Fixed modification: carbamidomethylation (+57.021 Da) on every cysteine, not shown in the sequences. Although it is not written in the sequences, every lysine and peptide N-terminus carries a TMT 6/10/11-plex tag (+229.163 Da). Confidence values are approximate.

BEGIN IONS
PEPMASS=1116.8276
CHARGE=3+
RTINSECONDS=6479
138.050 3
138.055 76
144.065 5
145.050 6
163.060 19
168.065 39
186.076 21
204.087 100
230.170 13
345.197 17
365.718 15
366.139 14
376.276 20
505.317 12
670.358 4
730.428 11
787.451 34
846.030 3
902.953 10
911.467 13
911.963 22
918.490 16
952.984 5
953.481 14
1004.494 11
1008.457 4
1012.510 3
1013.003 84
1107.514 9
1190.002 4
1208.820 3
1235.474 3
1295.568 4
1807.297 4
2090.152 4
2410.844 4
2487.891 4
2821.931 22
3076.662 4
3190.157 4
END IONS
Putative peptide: DVNCSVMGPQEK, glycosylated (about 1525 Da of glycan, composition uncertain), taking the precursor as the M+2 isotope peak
Confidence: highly likely
Precursor neutral mass: 3347.461 Da
Marked peaks:
376.28: y(1)+
505.32: y(2)+
730.43: y(4)+
365.72: y(4)++
787.45: y(5)+
918.49: y(6)+
345.20: b(1)+
138.06: oxonium HexNAc fragment
144.07: oxonium HexNAc fragment
168.07: oxonium HexNAc-2H2O
186.08: oxonium HexNAc-H2O
204.09: oxonium HexNAc
366.14: oxonium HexHexNAc
911.47: Y0++
1013.00: Y1++
230.17: tag ion
911.96: Y0++ iso1

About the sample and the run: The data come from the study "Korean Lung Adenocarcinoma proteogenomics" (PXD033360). The analysed material came from Homo sapiens. Experimental condition: material: lung tissue; clinical group: never-smoker lung adenocarcinoma without EGFR or ALK alteration; extract: tryptic peptides, high-pH reversed-phase fraction, global proteome; fraction: 1. Peptides were produced with trypsin as the protease. Which instrument and fragmentation? Q Exactive and HCD.